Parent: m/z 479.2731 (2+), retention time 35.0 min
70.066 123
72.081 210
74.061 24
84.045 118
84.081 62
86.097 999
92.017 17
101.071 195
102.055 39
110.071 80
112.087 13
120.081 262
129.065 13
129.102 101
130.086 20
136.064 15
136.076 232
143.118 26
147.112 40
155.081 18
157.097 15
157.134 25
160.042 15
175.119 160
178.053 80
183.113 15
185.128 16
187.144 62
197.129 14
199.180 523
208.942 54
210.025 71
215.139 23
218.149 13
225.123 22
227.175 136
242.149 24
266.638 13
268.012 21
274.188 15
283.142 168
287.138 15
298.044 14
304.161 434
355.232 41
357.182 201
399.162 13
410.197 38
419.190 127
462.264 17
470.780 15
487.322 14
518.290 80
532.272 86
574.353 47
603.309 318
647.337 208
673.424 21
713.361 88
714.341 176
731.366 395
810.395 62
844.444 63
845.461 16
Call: LLQALDER [firm, 99%]
PTMs: none; Molecular formula: C41H72N12O14; Monoisotopic mass: 956.5291 Da; Precursor mass error: +2.7 ppm; Matched intensity: 64%; Bond coverage: 7 of 7; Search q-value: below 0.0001; Protein match: Mycothiol acetyltransferase (mshD, A0A9R0P7L9); Position in protein: 94-101; Measured neutral mass: 956.532 Da
Marked peaks:
| m/z | ion |
|---|---|
| 175.119 | y1 |
| 304.161 | y2 |
| 419.190 | y3 |
| 532.272 | y4 |
| 266.638 | y4++ |
| 603.309 | y5 |
| 731.366 | y6 |
| 844.444 | y7 |
| 227.175 | b2 |
| 355.232 | b3 |
| 713.361 | y6-H2O |
| 714.341 | y6-NH3 |
| 357.182 | y6-H2O++ |
| 199.180 | a2 |
| 157.134 | int. AL-CO |
| 185.128 | int. AL |
| 242.149 | int. LQ |
| 84.045 | imm E-H2O |
| 86.097 | imm L/I |
| 101.071 | imm Q |
| 102.055 | imm E |
| 112.087 | imm R-NH3 |

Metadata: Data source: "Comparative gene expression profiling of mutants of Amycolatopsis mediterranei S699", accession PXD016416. Sample species: Amycolatopsis mediterranei S699. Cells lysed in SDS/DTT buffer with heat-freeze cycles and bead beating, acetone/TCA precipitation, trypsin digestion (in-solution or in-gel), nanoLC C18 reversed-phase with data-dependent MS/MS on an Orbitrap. Experimental condition: material: cells. Proteolysis was carried out with trypsin. Acquisition instrument: Q Exactive.